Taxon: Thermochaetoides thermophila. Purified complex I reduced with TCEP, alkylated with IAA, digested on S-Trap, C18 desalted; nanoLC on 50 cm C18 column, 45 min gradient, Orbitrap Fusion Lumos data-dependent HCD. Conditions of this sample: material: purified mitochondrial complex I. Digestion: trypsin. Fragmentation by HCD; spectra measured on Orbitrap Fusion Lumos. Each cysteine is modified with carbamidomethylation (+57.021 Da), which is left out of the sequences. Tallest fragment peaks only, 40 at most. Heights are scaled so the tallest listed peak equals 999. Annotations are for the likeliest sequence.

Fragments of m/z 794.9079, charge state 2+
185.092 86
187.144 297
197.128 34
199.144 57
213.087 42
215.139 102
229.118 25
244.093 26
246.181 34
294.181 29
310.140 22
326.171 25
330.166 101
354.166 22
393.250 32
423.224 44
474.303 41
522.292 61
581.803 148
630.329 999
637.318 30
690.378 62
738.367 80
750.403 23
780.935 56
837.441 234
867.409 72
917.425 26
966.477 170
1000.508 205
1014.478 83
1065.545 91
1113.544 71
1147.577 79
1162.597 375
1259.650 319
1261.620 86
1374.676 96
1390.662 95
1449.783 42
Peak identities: DP-CO internal at 185.092, a_2 at 187.144, b_2-H2O at 197.128, DP internal at 213.087, b_2 at 215.139, LD internal at 229.118, y_2 at 246.181, PPV internal at 294.181, DPP internal at 310.140, LDP internal at 326.171, b_3 at 330.166, y_3 at 393.250, LDPP internal at 423.224, y_4 at 522.292, y_10^2 at 581.803, y_11^2 at 630.329, y_5 at 637.318, y_6 at 750.403, y_7 at 837.441, y_8 at 966.477, y_9 at 1065.545, y_10 at 1162.597, y_11 at 1259.650, y_12 at 1374.676
First choice: TLDPPVESLDEFVK
Match confidence: 99%
Modified residues: none; Formula: C72H113N15O25; Calculated mass: 1587.8032 Da; Error: -1.2 ppm; Intensity explained: 76%; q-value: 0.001; Protein: Glycine cleavage system P protein (CTHT_0010930, G0S0R1); Organism: Chaetomium thermophilum; Residues whose order the peaks leave open: T1-L2, V13-K14
Probable co-eluting peptide: VVENFYFTDVISR [z=2] - b_2 at 199.144, y_4 at 474.303, y_6 at 690.378, y_8 at 1000.508, y_9 at 1147.577, y_10 at 1261.620, y_11 at 1390.662